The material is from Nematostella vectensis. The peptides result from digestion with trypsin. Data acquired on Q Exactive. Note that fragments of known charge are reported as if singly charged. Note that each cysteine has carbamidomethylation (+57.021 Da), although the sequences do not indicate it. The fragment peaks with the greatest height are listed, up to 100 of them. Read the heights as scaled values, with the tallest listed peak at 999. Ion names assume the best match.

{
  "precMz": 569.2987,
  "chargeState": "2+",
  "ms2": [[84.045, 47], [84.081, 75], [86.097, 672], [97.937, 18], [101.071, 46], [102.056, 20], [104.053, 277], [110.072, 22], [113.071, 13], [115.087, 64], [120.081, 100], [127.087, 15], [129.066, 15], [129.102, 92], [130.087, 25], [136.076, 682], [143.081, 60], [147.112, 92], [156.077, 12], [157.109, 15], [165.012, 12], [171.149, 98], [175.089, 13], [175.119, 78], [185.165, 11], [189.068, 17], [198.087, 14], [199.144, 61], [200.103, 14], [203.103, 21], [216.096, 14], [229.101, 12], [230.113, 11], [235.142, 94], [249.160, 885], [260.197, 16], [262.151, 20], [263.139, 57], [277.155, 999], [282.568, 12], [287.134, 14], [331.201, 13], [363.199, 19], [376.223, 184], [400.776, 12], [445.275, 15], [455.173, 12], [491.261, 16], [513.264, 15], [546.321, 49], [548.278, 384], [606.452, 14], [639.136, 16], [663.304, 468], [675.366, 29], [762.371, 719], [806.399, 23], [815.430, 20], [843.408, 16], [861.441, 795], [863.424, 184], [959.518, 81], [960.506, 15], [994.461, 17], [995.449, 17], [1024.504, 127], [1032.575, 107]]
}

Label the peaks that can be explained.
84.045  imm. Q-NH3
86.097  imm. L/I
101.071  imm. Q
136.076  imm. Y
157.109  y1-H2O
171.149  int VV-CO
175.119  y1
199.144  int VV
230.113  int QT
235.142  int YV-CO
249.160  a2
262.151  y2
263.139  int YV
277.155  b2
287.134  int GQT
363.199  y3
376.223  b3
491.261  y4
548.278  y5
663.304  y6
762.371  y7
861.441  y8
1024.504  y9

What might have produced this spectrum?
{"IYVVDGQTSR": "99%"}